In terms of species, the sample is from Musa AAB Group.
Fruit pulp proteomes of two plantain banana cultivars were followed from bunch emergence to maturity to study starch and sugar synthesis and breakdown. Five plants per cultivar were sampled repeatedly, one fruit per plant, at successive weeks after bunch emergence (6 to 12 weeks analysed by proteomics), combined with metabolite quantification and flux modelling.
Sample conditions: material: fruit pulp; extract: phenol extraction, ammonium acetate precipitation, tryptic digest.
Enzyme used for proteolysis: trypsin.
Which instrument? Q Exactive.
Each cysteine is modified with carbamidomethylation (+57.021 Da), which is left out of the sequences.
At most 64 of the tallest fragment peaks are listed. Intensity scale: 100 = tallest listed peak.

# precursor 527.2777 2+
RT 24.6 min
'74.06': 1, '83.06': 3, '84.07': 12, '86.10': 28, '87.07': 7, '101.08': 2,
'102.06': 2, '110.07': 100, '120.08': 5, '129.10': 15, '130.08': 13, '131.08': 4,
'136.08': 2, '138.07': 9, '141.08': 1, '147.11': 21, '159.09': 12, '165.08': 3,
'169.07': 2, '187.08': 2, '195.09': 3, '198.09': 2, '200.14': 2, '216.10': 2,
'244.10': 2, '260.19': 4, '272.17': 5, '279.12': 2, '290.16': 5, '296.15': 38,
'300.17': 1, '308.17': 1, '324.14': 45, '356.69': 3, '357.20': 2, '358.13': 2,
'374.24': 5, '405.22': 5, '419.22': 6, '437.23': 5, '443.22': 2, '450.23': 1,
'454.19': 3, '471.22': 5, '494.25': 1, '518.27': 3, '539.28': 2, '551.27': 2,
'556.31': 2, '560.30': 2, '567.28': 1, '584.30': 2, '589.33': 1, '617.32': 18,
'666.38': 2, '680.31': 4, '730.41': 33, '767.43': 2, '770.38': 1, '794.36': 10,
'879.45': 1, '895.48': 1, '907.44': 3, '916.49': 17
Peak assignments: 86.10 (imm(L/I)), 102.06 (imm(E)), 110.07 (imm(H)), 129.10 (y1-H2O), 130.08 (y1-NH3), 147.11 (y1), 260.19 (y2), 272.17 (int. WI-CO), 296.15 (a2), 300.17 (int. WI), 324.14 (b2), 357.20 (y7-NH3++), 358.13 (int. GGEN), 374.24 (y3), 419.22 (b3-H2O), 437.23 (b3), 450.23 (y8-NH3++), 494.25 (b4), 518.27 (p-H2O++), 551.27 (b5), 560.30 (y5), 617.32 (y6), 680.31 (b6), 730.41 (y7), 794.36 (b7), 879.45 (a8), 907.44 (b8), 916.49 (y8)
Assignment: HWIGGENIK
Estimated confidence: 0.99
Mods: none
Chemical formula: C48H72N14O13
Monoisotopic mass: 1052.5403 Da
Share of listed intensity explained: 77%
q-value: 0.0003
Measured neutral mass: 1052.541 Da